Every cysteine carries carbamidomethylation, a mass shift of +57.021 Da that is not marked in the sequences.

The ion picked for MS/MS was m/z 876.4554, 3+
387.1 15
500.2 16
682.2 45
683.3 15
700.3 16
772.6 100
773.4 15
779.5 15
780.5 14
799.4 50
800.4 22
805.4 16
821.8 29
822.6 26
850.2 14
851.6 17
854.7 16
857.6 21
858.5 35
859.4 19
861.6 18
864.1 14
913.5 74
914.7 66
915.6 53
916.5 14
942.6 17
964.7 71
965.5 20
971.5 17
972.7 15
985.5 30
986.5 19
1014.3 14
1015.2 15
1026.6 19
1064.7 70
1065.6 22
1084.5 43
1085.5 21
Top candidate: (ac)-DDNITVVWVPGAYELPLATEALAK
Confidence: toss-up
Identified fragments:
387.1 15 b3
500.2 16 b4
682.2 45 ?
683.3 15 ?
700.3 16 b6
772.6 100 y15^2
773.4 15 ?
779.5 15 ?
780.5 14 ?
799.4 50 b7
800.4 22 b7 isotope
805.4 16 ?
821.8 29 y16^2
822.6 26 ?
850.2 14 ?
851.6 17 ?
854.7 16 ?
857.6 21 ?
858.5 35 ?
859.4 19 ?
861.6 18 ?
864.1 14 ?
913.5 74 y9
914.7 66 ?
915.6 53 ?
916.5 14 ?
942.6 17 ?
964.7 71 y18^2
965.5 20 ?
971.5 17 ?
972.7 15 ?
985.5 30 b8
986.5 19 b8 isotope
1014.3 14 y19^2
1015.2 15 ?
1026.6 19 y10
1064.7 70 y20^2
1065.6 22 ?
1084.5 43 b9
1085.5 21 b9 isotope

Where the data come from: Peptides were produced with trypsin as the protease. The spectra were recorded on LTQ Orbitrap Velos. Low-resolution MS/MS; allow 0.5 m/z on fragment masses.